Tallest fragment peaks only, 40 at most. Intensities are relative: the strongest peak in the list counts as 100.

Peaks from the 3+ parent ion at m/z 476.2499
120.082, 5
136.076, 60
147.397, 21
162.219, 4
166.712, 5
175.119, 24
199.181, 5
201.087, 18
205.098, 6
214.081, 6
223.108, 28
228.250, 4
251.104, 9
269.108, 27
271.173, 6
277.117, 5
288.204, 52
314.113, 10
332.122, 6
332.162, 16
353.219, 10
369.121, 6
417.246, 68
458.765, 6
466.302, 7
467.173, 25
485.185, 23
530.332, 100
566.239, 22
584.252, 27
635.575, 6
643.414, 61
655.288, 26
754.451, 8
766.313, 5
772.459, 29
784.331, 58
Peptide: HMESVAELLELR
Confidence: confident, 99%
Modified residues: none
Elemental formula: C61H103N17O20S
Precursor error: -0.5 ppm
Protein: Poly(A) RNA polymerase, mitochondrial-like isoform X1 (LOC113495574, A0A7E5VPC1)
Protein positions: 306-317
Taxon: Trichoplusia ni
Measured neutral mass: 1425.728 Da
Residues whose order the peaks leave open: H1-M2, E3-S4
Marked peaks:
m/z 175.119: y1
m/z 201.087: int AE
m/z 269.108: b2
m/z 288.204: y2
m/z 417.246: y3
m/z 467.173: b4-H2O
m/z 485.185: b4
m/z 530.332: y4
m/z 566.239: b5-H2O
m/z 584.252: b5
m/z 643.414: y5
m/z 655.288: b6
m/z 754.451: y6-H2O
m/z 772.459: y6
m/z 784.331: b7

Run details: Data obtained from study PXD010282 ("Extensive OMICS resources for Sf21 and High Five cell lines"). Species in the dataset: Spodoptera frugiperda and Trichoplusia ni. Experimental condition: strain: High Five; material: cells; extract: tryptic peptides, high pH reversed-phase prefractionated; method: MaxQuant Andromeda peak list, HCD FTMS. Proteins were cut into peptides with trypsin. The peak lists were processed by MaxQuant, which moves fragments of known charge to their 1+ m/z.